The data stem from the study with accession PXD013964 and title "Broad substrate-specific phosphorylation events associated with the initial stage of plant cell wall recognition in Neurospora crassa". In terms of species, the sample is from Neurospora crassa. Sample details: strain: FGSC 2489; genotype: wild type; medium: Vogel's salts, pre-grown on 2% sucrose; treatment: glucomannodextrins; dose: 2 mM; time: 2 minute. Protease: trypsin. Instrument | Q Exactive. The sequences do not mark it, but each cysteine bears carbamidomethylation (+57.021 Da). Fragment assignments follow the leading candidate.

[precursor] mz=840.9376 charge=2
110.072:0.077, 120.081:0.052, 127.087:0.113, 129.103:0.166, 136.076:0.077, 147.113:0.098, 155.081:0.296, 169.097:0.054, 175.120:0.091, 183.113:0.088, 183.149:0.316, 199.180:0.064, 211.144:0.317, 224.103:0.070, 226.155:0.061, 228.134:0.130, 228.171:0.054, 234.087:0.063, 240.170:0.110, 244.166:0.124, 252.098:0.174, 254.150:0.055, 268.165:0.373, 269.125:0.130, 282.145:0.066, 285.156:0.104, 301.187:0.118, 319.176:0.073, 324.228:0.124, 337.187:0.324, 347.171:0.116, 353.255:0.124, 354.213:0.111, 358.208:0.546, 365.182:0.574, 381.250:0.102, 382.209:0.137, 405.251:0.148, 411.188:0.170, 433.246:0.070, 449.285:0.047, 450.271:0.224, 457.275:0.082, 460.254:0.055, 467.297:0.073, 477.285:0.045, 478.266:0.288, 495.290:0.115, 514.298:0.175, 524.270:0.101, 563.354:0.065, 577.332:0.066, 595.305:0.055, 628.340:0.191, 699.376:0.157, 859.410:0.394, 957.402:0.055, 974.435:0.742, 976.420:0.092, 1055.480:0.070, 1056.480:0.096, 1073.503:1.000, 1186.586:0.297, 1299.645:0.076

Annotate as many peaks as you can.
147.11 y_1 | 244.17 y_2 | 301.19 y_3 | 358.21 y_4 | 457.28 y_5 | 514.30 y_6 | 628.34 y_7 | 699.38 y_8 | 859.41 y_9 | 974.44 y_10 | 1073.50 y_11 | 1186.59 y_12 | 228.13 b_2 | 285.16 b_3 | 382.21 b_4 | 495.29 b_5 | 129.10 y_1-H2O | 226.16 y_2-H2O | 957.40 y_10-NH3 | 1056.48 y_11-NH3 | 365.18 b_4-NH3 | 477.29 b_5-H2O | 478.27 b_5-NH3 | 354.21 a_4 | 467.30 a_5 | 127.09 internal-GP-CO | 155.08 internal-GP | 183.15 internal-PL-CO | 211.14 internal-PL | 268.17 internal-GPL | 269.13 internal-NGP | 324.23 internal-PLI | 381.25 internal-GPLI

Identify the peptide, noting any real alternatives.
INGPLIVDCANGVGGPK (prob. 99%)

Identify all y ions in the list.
y1, y2, y3, y4, y5, y6, y7, y8, y9, y10, y11 and y12.

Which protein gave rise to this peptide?
Phosphoacetylglucosamine mutase (NCU07458, Q7SD48), residues 210 to 226.

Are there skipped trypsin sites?
Missed sites: 0.